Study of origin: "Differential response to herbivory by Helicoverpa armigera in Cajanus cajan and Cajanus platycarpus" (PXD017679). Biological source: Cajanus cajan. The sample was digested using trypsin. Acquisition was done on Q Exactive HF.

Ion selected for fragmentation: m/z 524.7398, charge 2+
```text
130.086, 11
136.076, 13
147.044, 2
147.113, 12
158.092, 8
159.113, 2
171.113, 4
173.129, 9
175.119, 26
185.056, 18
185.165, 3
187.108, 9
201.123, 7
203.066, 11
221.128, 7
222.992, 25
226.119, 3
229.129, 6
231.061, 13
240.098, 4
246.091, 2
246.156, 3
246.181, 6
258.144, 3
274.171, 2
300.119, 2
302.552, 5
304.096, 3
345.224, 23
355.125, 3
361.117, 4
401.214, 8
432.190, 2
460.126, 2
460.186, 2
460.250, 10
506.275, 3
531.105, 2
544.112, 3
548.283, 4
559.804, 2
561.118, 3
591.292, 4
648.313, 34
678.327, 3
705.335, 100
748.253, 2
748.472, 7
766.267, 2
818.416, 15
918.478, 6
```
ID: DDLGGMDVAR (0.99)
Chemical formula: C41H69N13O17S
Precursor error: -0.4 ppm
Explained intensity: 57%
Organism: Cajanus cajan
Measured neutral mass: 1047.465 Da
Explained peaks: 705.335: y7, 648.313: y6, 175.119: y1, 345.224: y3, 818.416: y8, 231.061: b2, 203.066: a2, 460.250: y4, 158.092: y1-NH3, 229.129: y2-NH3, 361.117: int GGMD, 591.292: y5, 171.113: int LG, 304.096: int GMD, 246.156: y2, 246.091: int GGM